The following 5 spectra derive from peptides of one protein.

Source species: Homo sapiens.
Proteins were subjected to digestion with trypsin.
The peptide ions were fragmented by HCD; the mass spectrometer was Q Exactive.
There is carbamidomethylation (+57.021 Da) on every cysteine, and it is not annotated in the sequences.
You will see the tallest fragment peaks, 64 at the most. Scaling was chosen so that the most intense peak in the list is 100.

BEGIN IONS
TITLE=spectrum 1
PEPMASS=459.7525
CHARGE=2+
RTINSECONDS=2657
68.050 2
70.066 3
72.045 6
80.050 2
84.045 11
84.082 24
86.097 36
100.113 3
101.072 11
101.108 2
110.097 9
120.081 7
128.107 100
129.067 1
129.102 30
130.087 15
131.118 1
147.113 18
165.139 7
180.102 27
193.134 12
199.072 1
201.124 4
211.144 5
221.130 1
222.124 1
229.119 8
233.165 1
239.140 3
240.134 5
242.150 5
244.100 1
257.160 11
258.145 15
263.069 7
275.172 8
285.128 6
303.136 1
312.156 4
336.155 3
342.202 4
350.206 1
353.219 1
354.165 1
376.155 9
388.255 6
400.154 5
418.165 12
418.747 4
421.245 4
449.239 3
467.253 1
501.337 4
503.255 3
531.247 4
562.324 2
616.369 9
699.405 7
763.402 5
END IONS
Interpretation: (+42.01)-LM(+15.99)DLLQK (90%)
Peak identities:
imm. Q-NH3: 84.045
imm. K-NH3: 84.082
imm. L/I: 86.097
imm. Q: 101.072
imm. K: 101.108
a1: 128.107
y1-H2O: 129.102
y1-NH3: 130.087
y1: 147.113
internal DL-CO: 201.124
internal DL: 229.119
b2-CH4SO: 239.140
internal LQ: 242.150
y2-H2O: 257.160
y2-NH3: 258.145
internal M(+15.99)D: 263.069
y2: 275.172
b2-H2O: 285.128
b2: 303.136
internal DLL: 342.202
b3-CH4SO: 354.165
internal M(+15.99)DL: 376.155
y3: 388.255
b3-H2O: 400.154
b3: 418.165
b4-CH4SO: 467.253
y4: 501.337
a4: 503.255
b4: 531.247
y5: 616.369
y6-CH4SO: 699.405
y6: 763.402

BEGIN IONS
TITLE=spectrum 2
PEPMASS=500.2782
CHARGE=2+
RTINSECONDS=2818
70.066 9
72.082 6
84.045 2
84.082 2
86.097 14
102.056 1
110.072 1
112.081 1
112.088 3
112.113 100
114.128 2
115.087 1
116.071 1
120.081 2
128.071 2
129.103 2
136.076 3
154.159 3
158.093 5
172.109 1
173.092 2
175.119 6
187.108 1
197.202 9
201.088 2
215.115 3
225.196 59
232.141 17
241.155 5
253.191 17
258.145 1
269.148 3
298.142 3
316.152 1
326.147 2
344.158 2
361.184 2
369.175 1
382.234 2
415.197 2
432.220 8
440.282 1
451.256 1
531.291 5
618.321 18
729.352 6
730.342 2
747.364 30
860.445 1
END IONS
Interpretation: (+26.02)-ILESVAEGR (85%)
Peak identities:
imm. V: 72.082
imm. E-H2O: 84.045
imm. L/I: 86.097
imm. E: 102.056
imm. R-NH3: 112.088
a1: 112.113
y1-NH3: 158.093
internal AE-CO: 173.092
y1: 175.119
internal SV: 187.108
internal AE: 201.088
y2-NH3: 215.115
a2: 225.196
y2: 232.141
b2: 253.191
internal SVA: 258.145
internal ESV-H2O: 298.142
internal ESV: 316.152
y3-NH3: 344.158
y3: 361.184
b3: 382.234
y4-NH3: 415.197
y4: 432.220
b4-H2O: 451.256
y5: 531.291
y6: 618.321
y7-H2O: 729.352
y7-NH3: 730.342
y7: 747.364
y8: 860.445

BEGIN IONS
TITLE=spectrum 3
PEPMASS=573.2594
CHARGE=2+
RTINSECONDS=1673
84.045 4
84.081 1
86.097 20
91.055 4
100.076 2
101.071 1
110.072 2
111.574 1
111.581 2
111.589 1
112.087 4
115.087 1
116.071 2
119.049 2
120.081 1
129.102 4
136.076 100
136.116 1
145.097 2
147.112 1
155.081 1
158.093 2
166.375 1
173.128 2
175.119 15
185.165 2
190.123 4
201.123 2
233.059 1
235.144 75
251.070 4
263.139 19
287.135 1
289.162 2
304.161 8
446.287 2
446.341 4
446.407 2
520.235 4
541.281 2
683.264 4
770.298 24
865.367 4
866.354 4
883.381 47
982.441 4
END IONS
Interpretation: YVLSM(+31.99)SEER (90%)
Peak identities:
imm. E-H2O: 84.045
imm. L/I: 86.097
imm. R-NH3: 112.087
imm. Y: 136.076
y1-NH3: 158.093
internal LS-CO: 173.128
y1: 175.119
internal LS: 201.123
internal SM(+31.99)-H2O: 233.059
a2: 235.144
internal SM(+31.99): 251.070
b2: 263.139
y2-NH3: 287.135
y2: 304.161
y4: 520.235
y5: 683.264
y6: 770.298
y7-H2O: 865.367
y7-NH3: 866.354
y7: 883.381
y8: 982.441

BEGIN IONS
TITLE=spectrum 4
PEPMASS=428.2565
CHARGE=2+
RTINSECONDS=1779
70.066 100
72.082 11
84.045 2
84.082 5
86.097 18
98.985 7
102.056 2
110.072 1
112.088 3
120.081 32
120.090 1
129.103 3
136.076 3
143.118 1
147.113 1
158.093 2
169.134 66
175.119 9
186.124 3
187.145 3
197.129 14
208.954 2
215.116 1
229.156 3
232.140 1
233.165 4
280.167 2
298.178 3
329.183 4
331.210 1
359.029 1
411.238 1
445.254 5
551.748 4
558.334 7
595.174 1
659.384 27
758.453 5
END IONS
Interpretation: PVTINVGR (99%)
Peak identities:
imm. P: 70.066
imm. V: 72.082
imm. L/I: 86.097
imm. R-NH3: 112.088
y1-NH3: 158.093
a2: 169.134
y1: 175.119
b2: 197.129
y2-NH3: 215.116
y2: 232.140
b3-H2O: 280.167
b3: 298.178
internal TIN: 329.183
y3: 331.210
y4: 445.254
y5: 558.334
y6: 659.384
y7: 758.453

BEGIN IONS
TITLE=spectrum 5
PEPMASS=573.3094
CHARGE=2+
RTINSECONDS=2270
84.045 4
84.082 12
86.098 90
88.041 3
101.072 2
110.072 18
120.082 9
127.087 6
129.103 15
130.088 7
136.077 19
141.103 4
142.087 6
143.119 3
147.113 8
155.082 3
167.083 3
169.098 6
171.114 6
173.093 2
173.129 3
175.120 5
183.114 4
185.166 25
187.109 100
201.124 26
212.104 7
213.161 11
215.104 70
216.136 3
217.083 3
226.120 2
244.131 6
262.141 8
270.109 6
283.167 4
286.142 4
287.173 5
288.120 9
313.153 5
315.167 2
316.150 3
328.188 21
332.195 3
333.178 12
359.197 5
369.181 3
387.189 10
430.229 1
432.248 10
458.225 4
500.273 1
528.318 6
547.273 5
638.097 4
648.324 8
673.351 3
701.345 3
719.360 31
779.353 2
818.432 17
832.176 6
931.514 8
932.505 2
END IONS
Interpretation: DVLVATDVAS(+27.99)K (90%)
Peak identities:
imm. K-NH3: 84.082
imm. L/I: 86.098
a1: 88.041
y1-H2O: 129.103
y1-NH3: 130.088
internal VA-CO: 143.119
y1: 147.113
internal AT-H2O: 155.082
internal VA: 171.114
internal AT: 173.093
internal VL-CO: 185.166
a2: 187.109
internal VL: 213.161
b2: 215.104
internal TD: 217.083
y2-H2O: 244.131
y2: 262.141
internal ATD-H2O: 270.109
internal DVA: 286.142
internal ATD: 288.120
y3-H2O: 315.167
y3-NH3: 316.150
b3: 328.188
y3: 333.178
internal VATD: 387.189
y4: 432.248
y5: 547.273
y6: 648.324
y7-H2O: 701.345
y7: 719.360
y8: 818.432
y9: 931.514

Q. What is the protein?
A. Probable ATP-dependent RNA helicase DDX41 (DDX41, Q9UJV9).

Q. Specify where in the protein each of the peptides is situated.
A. ILESVAEGR (116-124), YVLSMSEER (151-159), LMDLLQK (324-330), PVTINVGR (393-400), DVLVATDVASK (484-494).

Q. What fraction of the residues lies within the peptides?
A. 7%, that is 44 of 622 residues.